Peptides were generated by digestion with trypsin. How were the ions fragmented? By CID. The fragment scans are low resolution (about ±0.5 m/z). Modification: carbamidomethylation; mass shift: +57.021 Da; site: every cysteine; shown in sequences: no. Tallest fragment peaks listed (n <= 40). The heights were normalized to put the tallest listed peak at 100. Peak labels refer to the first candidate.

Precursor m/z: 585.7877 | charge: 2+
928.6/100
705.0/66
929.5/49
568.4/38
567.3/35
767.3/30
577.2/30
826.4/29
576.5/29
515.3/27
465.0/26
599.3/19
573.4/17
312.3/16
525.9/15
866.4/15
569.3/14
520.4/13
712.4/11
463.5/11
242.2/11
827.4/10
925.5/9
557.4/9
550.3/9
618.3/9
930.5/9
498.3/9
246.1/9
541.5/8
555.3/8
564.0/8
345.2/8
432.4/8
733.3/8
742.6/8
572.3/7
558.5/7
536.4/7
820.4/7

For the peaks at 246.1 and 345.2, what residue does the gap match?
The spacing of 99.1 matches valine (V), whose residue mass is 99.1.

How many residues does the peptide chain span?
The peptide has 10 residues.

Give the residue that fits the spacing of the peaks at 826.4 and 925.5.
That is a gap of 99.1, so it matches valine (V) (residue mass 99.1).

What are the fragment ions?
  246.1 b2
  312.3 y2
  345.2 b3
  463.5 y8^2
  498.3 y4
  520.4 y9^2
  555.3 b5-NH3
  572.3 b5
  599.3 y5
  712.4 y6
  826.4 y7
  827.4 y7 M+1
  925.5 y8

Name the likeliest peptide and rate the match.
MNVNLTADHR
Certainty: almost certain

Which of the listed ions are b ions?
b2, b3 and b5.

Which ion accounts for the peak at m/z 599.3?
m/z 599.3 represents y5, namely the last 5 residues (TADHR), charge 1+.

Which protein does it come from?
Dihydrolipoamide acetyltransferase component of pyruvate dehydrogenase complex (CHLRE_03g158900v5, A0A2K3DW88), residues 459 to 468.

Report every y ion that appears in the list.
y2, y4, y5, y6, y7, y8 and y9.